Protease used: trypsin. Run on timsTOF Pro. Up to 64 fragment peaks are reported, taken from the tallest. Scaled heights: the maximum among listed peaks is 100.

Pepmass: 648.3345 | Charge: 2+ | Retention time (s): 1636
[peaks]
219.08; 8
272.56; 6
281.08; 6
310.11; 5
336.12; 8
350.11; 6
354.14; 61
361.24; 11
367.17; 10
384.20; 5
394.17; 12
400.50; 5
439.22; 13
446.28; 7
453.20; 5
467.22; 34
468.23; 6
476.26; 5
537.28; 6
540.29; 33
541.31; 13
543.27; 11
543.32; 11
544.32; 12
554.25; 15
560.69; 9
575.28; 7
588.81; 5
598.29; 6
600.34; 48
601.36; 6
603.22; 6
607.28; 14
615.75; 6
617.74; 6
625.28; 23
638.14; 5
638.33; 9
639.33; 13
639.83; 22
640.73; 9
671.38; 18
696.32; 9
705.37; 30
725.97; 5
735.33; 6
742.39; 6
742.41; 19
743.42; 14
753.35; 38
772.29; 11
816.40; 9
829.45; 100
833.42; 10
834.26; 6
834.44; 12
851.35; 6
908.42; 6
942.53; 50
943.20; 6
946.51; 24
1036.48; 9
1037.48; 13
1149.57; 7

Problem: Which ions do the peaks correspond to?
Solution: 446.28 [y3 +WLK]; 543.32 [y4 +P]; 600.34 [y5 +G]; 671.38 [y6 +A]; 742.41 [y7 +A]; 829.45 [y8 +S]; 942.53 [y9 +I]; 540.29 [y10++ +H]; 354.14 [b3 +TDH]; 467.22 [b4 +I]; 554.25 [b5 +S]; 625.28 [b6 +A]; 696.32 [b7 +A]; 753.35 [b8 +G]; 1036.48 [b10 +PW]; 1149.57 [b11 +L]; 575.28 [b11++]; 588.81 [y11-H2O++]; 336.12 [b3-H2O]; 607.28 [b6-H2O]; 735.33 [b8-H2O]; 439.22 [a4]; 639.33 [p-H2O++]; 639.83 [p-NH3++]; 453.20 [internal-DHIS]

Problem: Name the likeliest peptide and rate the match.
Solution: {"TDHISAAGPWLK": "99%"}

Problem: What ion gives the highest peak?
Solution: m/z 829.45 = y8; the last 8 residues (SAAGPWLK), charge 1+.

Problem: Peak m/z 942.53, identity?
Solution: At m/z 942.53: y9, corresponding to the last 9 residues (ISAAGPWLK), charge 1+.

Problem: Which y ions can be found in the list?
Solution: y3, y4, y5, y6, y7, y8, y9 and y10.

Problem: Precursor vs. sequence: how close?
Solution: The theoretical m/z is 648.3408, which gives an error of -9.7 ppm.